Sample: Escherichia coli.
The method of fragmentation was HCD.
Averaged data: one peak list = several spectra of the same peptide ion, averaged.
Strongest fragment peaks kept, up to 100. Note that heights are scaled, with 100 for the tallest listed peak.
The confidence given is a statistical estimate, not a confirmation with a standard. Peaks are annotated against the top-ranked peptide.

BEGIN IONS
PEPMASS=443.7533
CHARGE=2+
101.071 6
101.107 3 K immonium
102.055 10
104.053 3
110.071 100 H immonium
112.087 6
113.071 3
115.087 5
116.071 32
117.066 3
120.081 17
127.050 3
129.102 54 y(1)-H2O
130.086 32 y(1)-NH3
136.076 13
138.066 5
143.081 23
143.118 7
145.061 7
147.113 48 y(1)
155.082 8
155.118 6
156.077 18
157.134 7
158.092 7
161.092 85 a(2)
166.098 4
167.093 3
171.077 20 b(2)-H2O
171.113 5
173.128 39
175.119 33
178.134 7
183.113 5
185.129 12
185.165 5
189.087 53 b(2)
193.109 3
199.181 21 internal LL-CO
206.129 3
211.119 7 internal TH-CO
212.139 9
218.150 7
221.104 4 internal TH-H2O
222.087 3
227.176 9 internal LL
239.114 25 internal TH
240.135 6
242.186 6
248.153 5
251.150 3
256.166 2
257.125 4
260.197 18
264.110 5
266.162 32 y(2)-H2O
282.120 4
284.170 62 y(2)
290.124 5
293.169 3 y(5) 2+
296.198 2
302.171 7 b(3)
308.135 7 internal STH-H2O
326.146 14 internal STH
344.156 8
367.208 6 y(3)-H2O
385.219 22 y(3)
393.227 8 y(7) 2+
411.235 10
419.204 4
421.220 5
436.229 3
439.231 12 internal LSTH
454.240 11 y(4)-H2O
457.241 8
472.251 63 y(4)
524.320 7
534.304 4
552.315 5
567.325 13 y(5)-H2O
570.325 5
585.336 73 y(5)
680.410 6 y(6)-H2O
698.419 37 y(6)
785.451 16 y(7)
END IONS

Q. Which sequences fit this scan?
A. {"TSLLSTHK": "almost certain, 99%"}

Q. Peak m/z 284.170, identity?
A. For m/z 284.170, the assignment is y(2): the last 2 residues (HK), charge 1+.

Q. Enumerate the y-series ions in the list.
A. y1, y2, y3, y4, y5, y6 and y7.

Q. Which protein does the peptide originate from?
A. Modulator of FtsH protease YccA (yccA, P0AAC6), residues 12 to 19.

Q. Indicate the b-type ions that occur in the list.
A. b2 and b3.